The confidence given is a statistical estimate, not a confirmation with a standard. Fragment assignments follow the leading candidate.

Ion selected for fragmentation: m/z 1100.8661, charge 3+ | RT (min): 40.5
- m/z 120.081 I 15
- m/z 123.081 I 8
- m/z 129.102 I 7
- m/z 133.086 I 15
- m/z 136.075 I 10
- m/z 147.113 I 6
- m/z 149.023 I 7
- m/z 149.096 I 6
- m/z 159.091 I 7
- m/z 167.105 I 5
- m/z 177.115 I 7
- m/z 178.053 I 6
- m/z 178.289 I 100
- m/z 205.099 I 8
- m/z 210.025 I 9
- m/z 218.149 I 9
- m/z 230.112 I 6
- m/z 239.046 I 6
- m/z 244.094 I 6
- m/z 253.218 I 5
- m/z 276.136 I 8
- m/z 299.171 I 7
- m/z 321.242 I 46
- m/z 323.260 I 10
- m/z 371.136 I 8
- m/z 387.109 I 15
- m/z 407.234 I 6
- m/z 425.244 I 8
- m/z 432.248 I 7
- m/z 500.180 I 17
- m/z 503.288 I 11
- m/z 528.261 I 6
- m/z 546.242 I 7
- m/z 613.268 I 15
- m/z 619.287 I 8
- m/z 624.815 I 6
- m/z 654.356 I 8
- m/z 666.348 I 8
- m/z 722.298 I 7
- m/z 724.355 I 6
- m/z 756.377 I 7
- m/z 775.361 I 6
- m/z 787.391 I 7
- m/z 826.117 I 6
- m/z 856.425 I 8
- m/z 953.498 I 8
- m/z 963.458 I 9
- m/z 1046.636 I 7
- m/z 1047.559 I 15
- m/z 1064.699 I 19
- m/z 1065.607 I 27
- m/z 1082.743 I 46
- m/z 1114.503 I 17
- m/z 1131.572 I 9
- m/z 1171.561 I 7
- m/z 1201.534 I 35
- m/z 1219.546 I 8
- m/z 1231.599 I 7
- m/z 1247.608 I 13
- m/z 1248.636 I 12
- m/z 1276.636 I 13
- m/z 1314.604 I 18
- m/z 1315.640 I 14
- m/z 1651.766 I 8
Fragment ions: y1 = 147.113, y2 = 218.149, y4 = 432.248, y5 = 503.288, y6 = 666.348, y10 = 1114.503, y11 = 1201.534, y12 = 1314.604, b8 = 963.458, b11 = 1248.636, y1-18 = 129.102, b10-18 = 1131.572, b11-17 = 1231.599, Imm-F = 120.081, Imm-Y = 136.075
Rank 1: MLYDQAQLSVVYTQAFQISGDEFYADVAK
Chance of being right: 90%
PTMs: none; Formula: C150H222N34O48S; Protein match: Spermatogenesis-associated protein 20 (Spata20, Q80YT5); Position in protein: 338-366; Observed mass: 3299.576 Da; Order not fixed by the main ion series: M1-L8, S9-V11, Y12-Q17, G20-F23, D26-V27

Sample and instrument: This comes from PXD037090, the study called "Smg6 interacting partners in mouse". The sample derives from Mus musculus. The sample: material: chromatoid body from testis; genotype: control (Smg6 floxed, Ngn3-Cre negative); extract: DDX4 immunoprecipitation (chromatoid body isolation). For digestion, trypsin was used. The peptide ions were fragmented by HCD; the mass spectrometer was LTQ Orbitrap Elite.